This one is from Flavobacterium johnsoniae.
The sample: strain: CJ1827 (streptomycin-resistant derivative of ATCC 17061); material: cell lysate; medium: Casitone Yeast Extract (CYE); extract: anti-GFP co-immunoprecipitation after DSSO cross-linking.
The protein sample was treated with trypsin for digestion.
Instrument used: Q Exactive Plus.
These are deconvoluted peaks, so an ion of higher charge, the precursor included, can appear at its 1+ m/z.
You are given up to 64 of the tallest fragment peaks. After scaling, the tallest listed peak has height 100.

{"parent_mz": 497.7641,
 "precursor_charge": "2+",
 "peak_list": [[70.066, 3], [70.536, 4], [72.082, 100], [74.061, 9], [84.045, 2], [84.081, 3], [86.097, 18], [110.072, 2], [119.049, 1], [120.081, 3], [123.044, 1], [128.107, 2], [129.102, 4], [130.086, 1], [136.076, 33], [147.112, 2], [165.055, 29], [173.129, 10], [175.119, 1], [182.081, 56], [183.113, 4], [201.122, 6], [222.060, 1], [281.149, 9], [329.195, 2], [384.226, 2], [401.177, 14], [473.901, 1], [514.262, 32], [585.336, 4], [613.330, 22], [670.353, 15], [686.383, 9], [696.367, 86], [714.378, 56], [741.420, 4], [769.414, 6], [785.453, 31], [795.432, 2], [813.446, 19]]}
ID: REDIVTVY
Confidence: 99%
Mods: none
Calculated mass: 993.5131 Da
Explained intensity: 85%
Bonds covered: 5 of 7
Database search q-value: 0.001
Source protein: Sugar transporter (BKM63_03100, A0A1J7BX49)
Organism: Flavobacterium johnsoniae
Measured neutral mass: 993.514 Da
Stretches of unproven order: R1-D3
Peak labels:
- immonium V, 72.082
- b6-H2O, 696.367
- y1, 182.081
- b6, 714.378
- immonium Y, 136.076
- b4, 514.262
- a7, 785.453
- b5, 613.330
- b7, 813.446
- immonium L/I, 86.097
- b3, 401.177
- internal VT-CO, 173.129
- y2, 281.149
- immonium T, 74.061
- a6, 686.383
- internal VT, 201.122
- internal VT-H2O, 183.113
- a5, 585.336
- b7-H2O, 795.432
- immonium E-H2O, 84.045